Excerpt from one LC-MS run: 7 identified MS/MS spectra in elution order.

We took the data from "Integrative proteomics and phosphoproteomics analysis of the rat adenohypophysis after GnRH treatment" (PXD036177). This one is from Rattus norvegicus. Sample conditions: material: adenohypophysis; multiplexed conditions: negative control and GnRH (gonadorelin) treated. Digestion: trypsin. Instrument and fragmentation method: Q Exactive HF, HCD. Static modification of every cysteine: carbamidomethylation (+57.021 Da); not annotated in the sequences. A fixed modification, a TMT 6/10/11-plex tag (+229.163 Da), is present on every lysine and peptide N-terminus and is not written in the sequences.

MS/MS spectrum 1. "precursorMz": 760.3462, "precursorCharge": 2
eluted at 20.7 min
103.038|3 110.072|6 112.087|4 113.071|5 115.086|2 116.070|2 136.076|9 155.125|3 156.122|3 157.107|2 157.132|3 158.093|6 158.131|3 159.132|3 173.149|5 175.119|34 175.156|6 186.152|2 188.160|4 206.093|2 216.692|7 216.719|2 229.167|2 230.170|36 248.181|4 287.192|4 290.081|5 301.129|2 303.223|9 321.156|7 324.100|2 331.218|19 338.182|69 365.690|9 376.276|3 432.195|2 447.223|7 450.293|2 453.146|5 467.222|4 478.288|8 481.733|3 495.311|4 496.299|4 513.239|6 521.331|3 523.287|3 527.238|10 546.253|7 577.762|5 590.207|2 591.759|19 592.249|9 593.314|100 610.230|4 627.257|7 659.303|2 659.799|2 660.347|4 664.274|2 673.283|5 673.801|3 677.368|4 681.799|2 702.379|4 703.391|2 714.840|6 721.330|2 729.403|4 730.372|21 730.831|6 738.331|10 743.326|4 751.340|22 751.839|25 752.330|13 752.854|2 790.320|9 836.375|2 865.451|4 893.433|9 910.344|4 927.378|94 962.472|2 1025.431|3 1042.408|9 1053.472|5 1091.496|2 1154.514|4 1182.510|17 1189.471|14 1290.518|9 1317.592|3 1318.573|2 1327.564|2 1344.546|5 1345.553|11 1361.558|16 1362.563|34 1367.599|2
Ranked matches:
* TFDHYCEYR (high, 99%)
Calculated monoisotopic mass: 1518.6765 Da; Intensity explained: 69%; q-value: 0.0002; Measured neutral mass: 1518.678 Da; Stretches of unproven order: none
Ions assigned:
b3	593.314
y6	927.378
y2	338.182
intact tag	230.170
y1	175.119
precursor-17^2	751.839
precursor-18^2	751.340
b4	730.372
b1	331.218
b7^2	591.759
b7	1182.510
y8	1189.471
b6^2	527.238
b5	893.433
a1	303.223
imm(Y)	136.076
y7	1042.408
y5	790.320
b4^2	365.690
b2	478.288
y4	627.257
b5^2	447.223
y2-17	321.156
imm(H)	110.072
y1-17	158.093
b6	1053.472
CE internal	290.081
YCE internal	453.146
a7	1154.514
imm(R-17)	112.087
a4	702.379
y6-17	910.344
y4-17	610.230
y3	467.222
a2	450.293
HY internal	301.129
y1-18	157.107
b8-18	1327.564
HYCE internal	590.207
YC internal	324.100

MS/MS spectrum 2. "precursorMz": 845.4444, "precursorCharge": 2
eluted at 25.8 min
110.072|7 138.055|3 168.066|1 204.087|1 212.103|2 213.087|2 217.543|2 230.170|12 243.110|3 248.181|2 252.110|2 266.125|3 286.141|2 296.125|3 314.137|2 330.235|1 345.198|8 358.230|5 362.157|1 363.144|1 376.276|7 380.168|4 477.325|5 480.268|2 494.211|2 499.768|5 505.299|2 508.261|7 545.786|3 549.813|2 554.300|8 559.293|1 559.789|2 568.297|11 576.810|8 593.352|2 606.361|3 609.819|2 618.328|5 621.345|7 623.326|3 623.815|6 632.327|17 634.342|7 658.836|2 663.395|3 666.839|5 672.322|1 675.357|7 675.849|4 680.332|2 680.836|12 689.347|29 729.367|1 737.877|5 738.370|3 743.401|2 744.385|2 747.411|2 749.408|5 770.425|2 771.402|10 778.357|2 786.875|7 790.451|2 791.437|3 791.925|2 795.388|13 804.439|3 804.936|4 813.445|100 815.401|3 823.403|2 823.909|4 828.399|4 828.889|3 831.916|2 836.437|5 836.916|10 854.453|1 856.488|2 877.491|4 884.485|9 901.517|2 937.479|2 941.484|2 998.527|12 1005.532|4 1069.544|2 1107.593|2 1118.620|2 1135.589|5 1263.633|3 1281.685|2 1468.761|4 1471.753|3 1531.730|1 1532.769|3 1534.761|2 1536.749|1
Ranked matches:
* DYIQSTM(ox)ETK (fairly high, 90%)
Calculated monoisotopic mass: 1688.8697 Da; Intensity explained: 35%; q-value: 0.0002; Measured neutral mass: 1688.874 Da; Stretches of unproven order: none
Ions assigned:
precursor-64^2	813.445
intact tag	230.170
b1	345.198
b3	621.345
b2	508.261
y1	376.276
b5	836.437
b4	749.408
y2	477.325
y6-64	877.491
y3	606.361
a2	480.268
y8-64	1118.620
y9-64	1281.685
y7	1069.544
b6	937.479
a3	593.352
y5-64	790.451
y6	941.484
y5	854.453

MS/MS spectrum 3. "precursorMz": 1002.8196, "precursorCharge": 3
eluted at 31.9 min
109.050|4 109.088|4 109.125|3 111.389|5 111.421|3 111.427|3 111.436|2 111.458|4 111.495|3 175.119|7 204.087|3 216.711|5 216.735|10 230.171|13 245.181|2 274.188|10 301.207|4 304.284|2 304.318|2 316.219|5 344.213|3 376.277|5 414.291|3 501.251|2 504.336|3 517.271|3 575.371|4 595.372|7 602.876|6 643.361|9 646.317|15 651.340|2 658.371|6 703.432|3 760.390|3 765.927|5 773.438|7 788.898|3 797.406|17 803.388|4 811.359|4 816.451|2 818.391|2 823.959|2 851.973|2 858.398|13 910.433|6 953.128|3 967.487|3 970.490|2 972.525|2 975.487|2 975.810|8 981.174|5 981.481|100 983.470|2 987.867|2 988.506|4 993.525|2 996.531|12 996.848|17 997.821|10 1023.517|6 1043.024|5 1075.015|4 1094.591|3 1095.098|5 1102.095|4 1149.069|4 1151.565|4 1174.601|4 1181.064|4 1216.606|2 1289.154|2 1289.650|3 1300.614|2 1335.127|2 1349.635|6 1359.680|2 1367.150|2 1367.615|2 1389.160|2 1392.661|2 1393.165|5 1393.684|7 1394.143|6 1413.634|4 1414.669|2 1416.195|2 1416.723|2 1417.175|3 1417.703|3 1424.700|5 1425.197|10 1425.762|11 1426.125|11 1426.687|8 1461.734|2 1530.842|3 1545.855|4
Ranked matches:
* NGSYCVLQM(ox)DQSYKPDENEVR (high, 99%)
Calculated monoisotopic mass: 3005.4265 Da; Intensity explained: 41%; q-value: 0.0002; Protein match: Bifunctional purine biosynthesis protein ATIC (Atic, O35567); Species: Rattus norvegicus; Measured neutral mass: 3005.437 Da; Stretches of unproven order: G2-Y4, M9-D10, Q11-K14, P15-D16, N18-E19
Ions assigned:
precursor-64^3	981.481
y11^2	797.406
y5	646.317
intact tag	230.171
y7	858.398
y2	274.188
y1	175.119
b6	910.433
b10-64	1349.635
b7	1023.517
a1	316.219
b14^2	1075.015
b16^2	1181.064
b8	1151.565
b5	811.359
b10	1413.634
y11-17^2	788.898
y4	517.271
b1	344.213
b4	651.340
b19^2	1367.150
y14-18^2	983.470

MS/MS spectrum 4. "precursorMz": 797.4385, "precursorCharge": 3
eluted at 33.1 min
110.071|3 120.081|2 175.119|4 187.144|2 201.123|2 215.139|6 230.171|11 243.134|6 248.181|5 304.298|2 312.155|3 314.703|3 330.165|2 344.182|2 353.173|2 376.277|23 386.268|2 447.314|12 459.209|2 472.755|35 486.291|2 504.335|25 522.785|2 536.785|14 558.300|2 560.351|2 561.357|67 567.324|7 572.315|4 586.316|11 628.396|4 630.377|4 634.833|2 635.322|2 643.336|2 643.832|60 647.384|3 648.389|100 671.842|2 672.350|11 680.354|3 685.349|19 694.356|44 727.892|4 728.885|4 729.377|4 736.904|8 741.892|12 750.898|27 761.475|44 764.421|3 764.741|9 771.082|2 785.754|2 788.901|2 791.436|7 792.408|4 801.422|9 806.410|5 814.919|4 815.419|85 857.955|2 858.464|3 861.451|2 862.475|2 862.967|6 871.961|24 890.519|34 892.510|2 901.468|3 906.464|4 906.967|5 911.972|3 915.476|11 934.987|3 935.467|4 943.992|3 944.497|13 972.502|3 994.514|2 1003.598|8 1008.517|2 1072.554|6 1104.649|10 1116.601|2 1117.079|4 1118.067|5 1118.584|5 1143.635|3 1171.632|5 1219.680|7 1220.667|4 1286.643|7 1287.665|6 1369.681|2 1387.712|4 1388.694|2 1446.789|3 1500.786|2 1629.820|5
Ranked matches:
* RIEGSGDQVDTLELSGGAK (high, 99%)
Calculated monoisotopic mass: 2389.2855 Da; Intensity explained: 85%; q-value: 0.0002; Protein match: Dynamin-3 (Dnm3, Q08877); Species: Rattus norvegicus; Measured neutral mass: 2389.294 Da; Stretches of unproven order: I2-E3, G4-D7
Ions assigned:
y5	648.389
b13^2	815.419
y4	561.357
b10^2	643.832
y6	761.475
b11^2	694.356
b7^2	472.755
y7	890.519
b12^2	750.898
y3	504.335
b14^2	871.961
y1	376.277
b11-18^2	685.349
b8^2	536.785
b7	944.497
y2	447.314
b12-18^2	741.892
intact tag	230.171
b9^2	586.316
b15^2	915.476
y9	1104.649
y14-17^2	801.422
y8	1003.598
y10	1219.680
precursor-18^3	791.436
b10	1286.643
b8	1072.554
TL internal	215.139
b14-18^2	862.967
IE internal	243.134
b13	1629.820
b13-18^2	806.410
b15-17^2	906.967
b9	1171.632
b11	1387.712
b15-18^2	906.464
y5-18	630.377
b3	628.396
b16-17^2	935.467
DTL-18 internal	312.155
y12	1446.789
b16-18^2	934.987
b3^2	314.703
a9	1143.635
b16^2	943.992
b17^2	972.502
b12	1500.786
b10-17^2	635.322
TLE internal	344.182
DTLE internal	459.209
b11-18	1369.681
TL-28 internal	187.144
b1	386.268
y18-17^2	994.514
LS internal	201.123
DTL internal	330.165
b10-18^2	634.833

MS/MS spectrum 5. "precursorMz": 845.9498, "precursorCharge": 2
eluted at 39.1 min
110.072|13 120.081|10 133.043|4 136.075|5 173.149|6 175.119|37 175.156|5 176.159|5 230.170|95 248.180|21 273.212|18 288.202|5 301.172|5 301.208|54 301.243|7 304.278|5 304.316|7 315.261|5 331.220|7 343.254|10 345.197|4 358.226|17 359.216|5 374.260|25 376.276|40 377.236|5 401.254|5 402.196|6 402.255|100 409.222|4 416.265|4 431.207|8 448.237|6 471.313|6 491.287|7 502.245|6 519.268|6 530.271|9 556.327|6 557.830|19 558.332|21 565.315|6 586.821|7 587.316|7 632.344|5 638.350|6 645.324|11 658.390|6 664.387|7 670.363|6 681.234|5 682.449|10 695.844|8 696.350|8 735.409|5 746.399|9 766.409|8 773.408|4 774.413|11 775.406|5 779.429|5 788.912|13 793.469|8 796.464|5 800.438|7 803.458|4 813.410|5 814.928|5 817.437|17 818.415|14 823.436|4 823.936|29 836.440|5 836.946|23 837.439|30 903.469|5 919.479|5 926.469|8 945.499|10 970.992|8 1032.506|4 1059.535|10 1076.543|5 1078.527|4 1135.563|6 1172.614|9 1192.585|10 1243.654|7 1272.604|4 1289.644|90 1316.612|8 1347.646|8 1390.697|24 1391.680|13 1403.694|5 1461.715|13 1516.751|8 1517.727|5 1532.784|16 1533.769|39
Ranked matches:
* ATPGGGFQNIACLR (high, 99%)
Calculated monoisotopic mass: 1689.8824 Da; Intensity explained: 55%; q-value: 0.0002; Protein match: tRNA (guanine-N(7)-)-methyltransferase (Mettl1, M0R637); Species: Rattus norvegicus; Measured neutral mass: 1689.885 Da; Stretches of unproven order: none
Ions assigned:
b2	402.255
intact tag	230.170
y12	1289.644
b1	301.208
y1	175.119
precursor-17^2	837.439
a2	374.260
y13	1390.697
precursor-18^2	836.946
a1	273.212
b7	817.437
y12^2	645.324
b9	1059.535
imm(F)	120.081
b8	945.499
y11	1192.585
b10	1172.614
y6	746.399
y13^2+i	696.350
b13	1516.751
y13^2	695.844
y3-17	431.207
b11	1243.654
b6	670.363
a3	471.313
y3	448.237
b4	556.327
y4	519.268
y10	1135.563
y4-17	502.245
y2	288.202
b12	1403.694
y5	632.344
y12-17	1272.604
imm(C(cam))	133.043
y9	1078.527

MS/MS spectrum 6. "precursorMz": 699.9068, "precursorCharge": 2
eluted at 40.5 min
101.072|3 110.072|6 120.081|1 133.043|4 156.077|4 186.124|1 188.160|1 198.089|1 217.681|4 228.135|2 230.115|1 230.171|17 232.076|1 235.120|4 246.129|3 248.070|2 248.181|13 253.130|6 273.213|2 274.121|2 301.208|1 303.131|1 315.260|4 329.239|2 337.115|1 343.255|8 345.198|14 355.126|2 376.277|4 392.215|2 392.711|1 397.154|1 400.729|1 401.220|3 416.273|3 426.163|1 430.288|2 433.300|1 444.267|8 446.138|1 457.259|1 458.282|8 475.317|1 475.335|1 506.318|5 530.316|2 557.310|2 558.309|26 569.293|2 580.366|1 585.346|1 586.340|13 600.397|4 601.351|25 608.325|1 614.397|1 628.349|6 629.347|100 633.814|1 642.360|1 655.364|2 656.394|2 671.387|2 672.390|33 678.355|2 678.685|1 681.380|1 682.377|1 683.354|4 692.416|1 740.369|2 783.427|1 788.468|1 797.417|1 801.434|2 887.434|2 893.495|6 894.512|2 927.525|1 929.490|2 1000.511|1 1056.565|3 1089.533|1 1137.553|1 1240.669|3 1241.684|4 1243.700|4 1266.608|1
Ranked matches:
* IYPSEFGK (high, 99%)
Calculated monoisotopic mass: 1397.7960 Da; Intensity explained: 20%; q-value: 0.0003; Protein match: ESF1 homolog (Esf1, Q76MT4); Species: Rattus norvegicus; Measured neutral mass: 1397.799 Da; Stretches of unproven order: P3-E5
Ions assigned:
b4-18	672.390
intact tag	230.171
b1	343.255
y6	893.495
b2	506.318
y1	376.277
a1	315.260
y2-17	416.273
y7	1056.565
b5-18	801.434
y2	433.300
imm(F)	120.081
y3	580.366

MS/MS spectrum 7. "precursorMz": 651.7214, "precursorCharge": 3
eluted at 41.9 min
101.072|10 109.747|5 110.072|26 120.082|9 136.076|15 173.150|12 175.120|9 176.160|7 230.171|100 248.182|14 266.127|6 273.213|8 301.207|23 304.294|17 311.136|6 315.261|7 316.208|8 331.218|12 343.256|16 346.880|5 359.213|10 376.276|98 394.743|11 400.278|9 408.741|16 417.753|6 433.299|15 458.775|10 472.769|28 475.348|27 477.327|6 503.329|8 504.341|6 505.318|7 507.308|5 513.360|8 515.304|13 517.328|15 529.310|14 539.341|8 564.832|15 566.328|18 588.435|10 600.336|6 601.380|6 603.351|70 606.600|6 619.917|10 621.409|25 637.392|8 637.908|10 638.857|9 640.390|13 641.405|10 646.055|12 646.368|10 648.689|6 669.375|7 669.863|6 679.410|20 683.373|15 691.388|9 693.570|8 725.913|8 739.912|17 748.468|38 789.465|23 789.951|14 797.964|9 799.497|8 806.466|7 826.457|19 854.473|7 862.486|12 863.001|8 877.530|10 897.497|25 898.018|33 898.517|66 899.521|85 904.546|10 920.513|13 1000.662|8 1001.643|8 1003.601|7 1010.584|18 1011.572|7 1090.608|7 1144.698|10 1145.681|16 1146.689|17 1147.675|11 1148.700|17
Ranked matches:
* EFKGLGDCLVK (high, 99%)
Calculated monoisotopic mass: 1952.1374 Da; Intensity explained: 33%; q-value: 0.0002; Protein match: ADP/ATP translocase 2 (Slc25a5, Q09073); Species: Rattus norvegicus; Measured neutral mass: 1952.142 Da; Stretches of unproven order: F2-K3, G4-L5, G6-D7
Ions assigned:
intact tag	230.171
y1	376.276
b7^2	603.351
y4	748.468
y2	475.348
y10-17^2	789.465
b9^2	739.912
b5^2	517.328
b8^2	683.373
y6	920.513
a1	331.218
precursor-17^3	646.055
y3	588.435
b1	359.213
y10^2	797.964
imm(F)	120.082
y8	1090.608
Apparently also in the isolation window: AQHLHQLAADTYK (3+, m/z 652.04): y2 539.341, b3 566.328, y3 640.390, b4 679.410, y5 826.457, y6 897.497, y7 1010.584